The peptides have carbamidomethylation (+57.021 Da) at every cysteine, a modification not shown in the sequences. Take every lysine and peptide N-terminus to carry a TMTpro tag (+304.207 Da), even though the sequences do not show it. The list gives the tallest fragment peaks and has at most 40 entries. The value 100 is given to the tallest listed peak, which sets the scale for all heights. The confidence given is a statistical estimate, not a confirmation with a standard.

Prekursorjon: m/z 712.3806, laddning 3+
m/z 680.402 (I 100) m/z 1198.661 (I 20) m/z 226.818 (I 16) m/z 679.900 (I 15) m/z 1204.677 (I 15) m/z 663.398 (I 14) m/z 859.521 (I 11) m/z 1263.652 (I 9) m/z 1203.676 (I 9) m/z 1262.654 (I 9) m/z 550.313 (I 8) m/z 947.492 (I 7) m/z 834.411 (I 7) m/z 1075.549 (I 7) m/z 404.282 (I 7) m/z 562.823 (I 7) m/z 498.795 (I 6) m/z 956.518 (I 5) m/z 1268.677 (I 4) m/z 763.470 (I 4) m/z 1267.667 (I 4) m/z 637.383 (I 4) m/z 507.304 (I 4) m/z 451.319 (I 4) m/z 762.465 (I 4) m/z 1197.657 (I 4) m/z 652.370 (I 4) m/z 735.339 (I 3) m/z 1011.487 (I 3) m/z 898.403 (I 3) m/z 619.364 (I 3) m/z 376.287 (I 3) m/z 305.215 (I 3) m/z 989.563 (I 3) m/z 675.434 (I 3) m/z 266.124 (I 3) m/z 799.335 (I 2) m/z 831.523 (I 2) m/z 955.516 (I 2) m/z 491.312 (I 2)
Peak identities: 799.335 -> y(7), 898.403 -> y(8), 1011.487 -> y(9), 550.313 -> b(3), 663.398 -> b(4), 859.521 -> b(6), 498.795 -> b(7)^2+, 562.823 -> b(8)^2+, 619.364 -> b(9)^2+, 735.339 -> y(7)-CH4SO, 834.411 -> y(8)-CH4SO, 947.492 -> y(9)-CH4SO, 1075.549 -> y(10)-CH4SO, 831.523 -> a(6), 305.215 -> cleaved tag
Putative IDs:
* SGTLPVHQIVGM[+15.9949]GEAYR (90%)
Calculated mass: 2134.1166 Da; Precursor error: +1.6 ppm; Backbone bonds with an ion: 7 of 16; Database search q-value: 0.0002; Measured neutral mass: 2134.120 Da

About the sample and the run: Proteins were digested with trypsin. Spectra were acquired on Orbitrap Fusion Lumos.